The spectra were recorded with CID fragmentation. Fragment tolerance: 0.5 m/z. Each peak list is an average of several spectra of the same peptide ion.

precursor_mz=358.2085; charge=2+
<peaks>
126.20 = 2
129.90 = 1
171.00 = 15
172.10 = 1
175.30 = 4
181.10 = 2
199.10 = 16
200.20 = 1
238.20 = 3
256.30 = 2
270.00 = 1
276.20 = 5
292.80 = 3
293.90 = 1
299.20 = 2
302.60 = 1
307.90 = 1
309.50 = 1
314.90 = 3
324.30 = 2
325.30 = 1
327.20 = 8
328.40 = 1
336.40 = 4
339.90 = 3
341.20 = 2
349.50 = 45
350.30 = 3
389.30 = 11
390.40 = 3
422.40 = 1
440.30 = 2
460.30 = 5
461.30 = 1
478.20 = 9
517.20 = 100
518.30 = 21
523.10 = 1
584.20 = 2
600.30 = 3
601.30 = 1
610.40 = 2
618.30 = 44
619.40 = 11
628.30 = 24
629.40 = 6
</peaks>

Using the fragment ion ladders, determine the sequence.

The neutral mass calculated from the precursor m/z 358.2085 and charge 2+ is 714.402 Da.

y ladder as read from the C-terminus, with water plus a proton (19.018) as the base:
y2 276.20: +257.18 = a gap that could be A + W, or E + K/Q, or R + T
y3 389.30: +113.10 = L/I
y4 460.30: +71.00 = A
y5 517.20: +56.90 = G
y6 618.30: +101.10 = T
Subtracting the last y ion from MH+: 97.11 = P

Beginning at a proton (1.007), read the b ions from the N-terminus:
b2 199.10: +198.09 = a gap that could be P + T, or V + V
b(n) 327.20: +128.10 = a gap that could be K/Q, or A + G
(MH+ - H2O) less the final b ion: 370.20 = a gap of unknown composition

Reading, N- to C-terminus: PTGAL<gap 257.18> (unresolved stretches are given as masses). Mass does not tell L from I, so L stands for either.

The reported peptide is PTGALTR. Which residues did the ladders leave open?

257.18 = TR (calculated 257.149)
Total: 714.402 Da calculated, 714.402 Da from the precursor.

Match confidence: firm
Ions assigned:
| m/z | ion |
|---|---|
| 276.20 | y2 |
| 389.30 | y3 |
| 460.30 | y4 |
| 517.20 | y5 |
| 618.30 | y6 |
| 199.10 | b2 |
| 327.20 | b4 |
| 600.30 | y6-H2O |
| 238.20 | b3-H2O |
| 171.00 | a2 |
| 299.20 | a4 |
| 349.50 | parent-H2O 2+ |
| 390.40 | y3 isotope |
| 461.30 | y4 isotope |
| 518.30 | y5 isotope |
| 601.30 | y6-H2O isotope |
| 619.40 | y6 isotope |